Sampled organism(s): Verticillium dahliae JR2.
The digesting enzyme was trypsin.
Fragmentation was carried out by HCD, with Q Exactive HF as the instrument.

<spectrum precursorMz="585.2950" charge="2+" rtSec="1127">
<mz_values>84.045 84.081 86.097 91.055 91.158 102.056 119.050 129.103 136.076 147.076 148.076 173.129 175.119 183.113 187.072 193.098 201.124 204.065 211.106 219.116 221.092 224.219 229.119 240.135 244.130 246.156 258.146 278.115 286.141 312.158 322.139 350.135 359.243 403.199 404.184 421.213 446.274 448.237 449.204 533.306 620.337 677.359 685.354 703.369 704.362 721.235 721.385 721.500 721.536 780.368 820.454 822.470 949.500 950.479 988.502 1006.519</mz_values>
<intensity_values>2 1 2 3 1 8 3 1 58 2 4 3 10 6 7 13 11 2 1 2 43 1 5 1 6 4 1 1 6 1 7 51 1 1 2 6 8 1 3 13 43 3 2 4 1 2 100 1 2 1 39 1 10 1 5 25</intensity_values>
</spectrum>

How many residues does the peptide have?
11 residues in total.

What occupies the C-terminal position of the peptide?
Arginine, symbol R.

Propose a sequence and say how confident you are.
YGEVTSSSLAR
Conf.: 0.99

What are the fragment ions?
{"84.045": "immonium E-H2O", "86.097": "immonium L/I", "102.056": "immonium E", "136.076": "immonium Y", "173.129": "int(VT-CO)", "175.119": "y1", "183.113": "int(VT-H2O)", "187.072": "int(GE)", "193.098": "a2", "201.124": "int(VT)", "211.106": "int(EV-H2O)", "221.092": "b2", "229.119": "int(EV)", "246.156": "y2", "286.141": "int(GEV)", "322.139": "a3", "350.135": "b3", "359.243": "y3", "421.213": "a4", "446.274": "y4", "449.204": "b4", "533.306": "y5", "620.337": "y6", "703.369": "y7-H2O", "704.362": "y7-NH3", "721.385": "y7", "820.454": "y8", "949.500": "y9", "988.502": "y10-H2O", "1006.519": "y10"}

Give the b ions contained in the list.
b2, b3 and b4.

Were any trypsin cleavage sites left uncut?
No missed cleavages.